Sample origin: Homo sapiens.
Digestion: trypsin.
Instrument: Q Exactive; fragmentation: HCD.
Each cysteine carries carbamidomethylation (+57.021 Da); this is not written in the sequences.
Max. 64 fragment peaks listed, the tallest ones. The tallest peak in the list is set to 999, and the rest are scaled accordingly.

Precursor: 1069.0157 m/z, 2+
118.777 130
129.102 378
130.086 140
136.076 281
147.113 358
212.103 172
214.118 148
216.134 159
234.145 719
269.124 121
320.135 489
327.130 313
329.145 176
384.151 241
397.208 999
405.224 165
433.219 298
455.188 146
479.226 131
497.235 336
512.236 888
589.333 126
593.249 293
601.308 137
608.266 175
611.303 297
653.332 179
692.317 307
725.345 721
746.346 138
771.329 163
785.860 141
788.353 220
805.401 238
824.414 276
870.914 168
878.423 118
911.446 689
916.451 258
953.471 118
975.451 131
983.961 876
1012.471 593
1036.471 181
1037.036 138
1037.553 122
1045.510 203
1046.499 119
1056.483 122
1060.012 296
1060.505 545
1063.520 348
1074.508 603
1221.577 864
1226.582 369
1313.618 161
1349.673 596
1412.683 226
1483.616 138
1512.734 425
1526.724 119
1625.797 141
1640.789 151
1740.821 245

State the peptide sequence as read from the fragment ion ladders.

The 2+ precursor ion, m/z 1069.0157, has neutral mass 2136.017 Da.

We read the y series from the C-terminus, starting from water plus a proton (19.018):
y1 147.113: +128.095 = K
y2 234.145: +87.032 = S
y3 397.208: +163.063 = Y
y4 512.236: +115.028 = D
y5 611.303: +99.067 = V
y6 725.345: +114.042 = N
y7 824.414: +99.069 = V
y8 911.446: +87.032 = S
y9 1074.508: +163.062 = Y
y10 1221.577: +147.069 = F
y11 1349.673: +128.096 = K
y12 1512.734: +163.061 = Y
y13 1640.789: +128.055 = Q
Interval from the last y ion to the full peptide (MH+): 496.24 = unidentified residues

Series: b; read from: N-terminus; start: a proton (1.007):
b(n) 497.235: +496.228 = unidentified residues
b(n) 788.353: +291.118 = a gap (could be Q + Y, in either order)
b(n) 916.451: +128.098 = K
b(n) 1063.520: +147.069 = F
b(n) 1226.582: +163.062 = Y
b(n) 1313.618: +87.036 = S
b(n) 1412.683: +99.065 = V
b(n) 1526.724: +114.041 = N
b(n) 1625.797: +99.073 = V
b(n) 1740.821: +115.024 = D
Taking water and the last b ion from MH+ leaves 378.19 = unidentified residues

That gives [gap 496.228]QYKFYSVNVDYSK; these steps do not settle the rest.

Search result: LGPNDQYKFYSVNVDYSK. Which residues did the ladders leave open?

The gap of 496.228 is LGPND, calculated 496.228.
Calculated mass 2136.016 Da; observed 2136.017 Da.

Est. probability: 0.99
Fragment annotation:
147.113: y1
234.145: y2
397.208: y3
512.236: y4
611.303: y5
725.345: y6
824.414: y7
911.446: y8
1074.508: y9
1221.577: y10
1349.673: y11
1512.734: y12
1640.789: y13
983.961: y16++
1012.471: y17++
497.235: b5
788.353: b7
916.451: b8
1063.520: b9
1226.582: b10
1313.618: b11
1412.683: b12
1526.724: b13
1625.797: b14
1740.821: b15
870.914: b15++
129.102: y1-H2O
130.086: y1-NH3
216.134: y2-H2O
975.451: y16-NH3++
479.226: b5-H2O
608.266: b6-NH3
771.329: b7-NH3
1045.510: b9-H2O
1046.499: b9-NH3
1060.012: parent-H2O++
1060.505: parent-NH3++
212.103: int PN
214.118: int VN
269.124: int GPN
327.130: int PND
329.145: int NVD
384.151: int GPND
455.188: int PNDQ
746.346: int PNDQYK
136.076: immonium Y